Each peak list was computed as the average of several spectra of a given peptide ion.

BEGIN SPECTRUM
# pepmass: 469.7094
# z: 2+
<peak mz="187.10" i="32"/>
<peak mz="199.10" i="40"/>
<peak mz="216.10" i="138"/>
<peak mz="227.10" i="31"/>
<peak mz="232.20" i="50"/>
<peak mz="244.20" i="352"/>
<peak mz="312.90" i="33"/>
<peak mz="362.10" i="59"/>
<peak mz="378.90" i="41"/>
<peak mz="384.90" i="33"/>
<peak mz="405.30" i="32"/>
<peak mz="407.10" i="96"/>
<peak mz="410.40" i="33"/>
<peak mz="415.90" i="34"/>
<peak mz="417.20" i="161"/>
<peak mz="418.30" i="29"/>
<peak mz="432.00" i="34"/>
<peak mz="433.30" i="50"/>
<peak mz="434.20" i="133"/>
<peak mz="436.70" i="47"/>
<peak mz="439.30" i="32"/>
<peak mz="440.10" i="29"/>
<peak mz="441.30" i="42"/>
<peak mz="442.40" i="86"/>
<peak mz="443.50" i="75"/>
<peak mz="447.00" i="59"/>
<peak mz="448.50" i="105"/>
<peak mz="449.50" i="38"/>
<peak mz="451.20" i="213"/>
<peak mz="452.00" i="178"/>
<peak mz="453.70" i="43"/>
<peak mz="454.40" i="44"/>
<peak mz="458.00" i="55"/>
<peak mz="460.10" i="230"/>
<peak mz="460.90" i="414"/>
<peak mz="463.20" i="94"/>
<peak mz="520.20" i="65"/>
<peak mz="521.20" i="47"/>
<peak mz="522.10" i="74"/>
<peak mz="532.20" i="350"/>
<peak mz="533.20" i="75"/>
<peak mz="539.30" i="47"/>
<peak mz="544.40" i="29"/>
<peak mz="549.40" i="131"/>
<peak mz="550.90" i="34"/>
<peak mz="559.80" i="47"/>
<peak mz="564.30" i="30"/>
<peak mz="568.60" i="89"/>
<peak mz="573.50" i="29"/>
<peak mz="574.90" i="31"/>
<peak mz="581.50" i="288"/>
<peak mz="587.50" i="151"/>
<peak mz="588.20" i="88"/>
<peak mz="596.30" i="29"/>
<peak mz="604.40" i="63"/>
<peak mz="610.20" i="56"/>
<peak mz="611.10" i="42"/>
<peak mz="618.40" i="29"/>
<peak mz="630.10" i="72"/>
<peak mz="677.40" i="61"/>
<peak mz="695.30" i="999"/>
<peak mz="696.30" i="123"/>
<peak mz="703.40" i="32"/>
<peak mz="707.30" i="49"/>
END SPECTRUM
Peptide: GWYDGQGR
Certainty: confident, 98%
Mods: none; Share of listed intensity explained: 46%; Bonds covered: 4 of 7; Source protein: Replication factor A protein 1 (ssb1, Q92372); Organism: Schizosaccharomyces pombe; Order taken from the database: G1-W2, G5-Q6, G7-R8
Labelled peaks: 216.10 -> a2, 232.20 -> y2, 244.20 -> b2, 407.10 -> b3, 417.20 -> y4, 418.30 -> y4 iso1, 460.90 -> precursor-H2O²⁺, 522.10 -> b4, 532.20 -> y5, 533.20 -> y5 iso1, 695.30 -> y6, 696.30 -> y6 iso1, 707.30 -> b6

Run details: The analysed material came from Schizosaccharomyces pombe. How were the ions fragmented? By CID. Expect fragment mass errors of up to 0.5 m/z.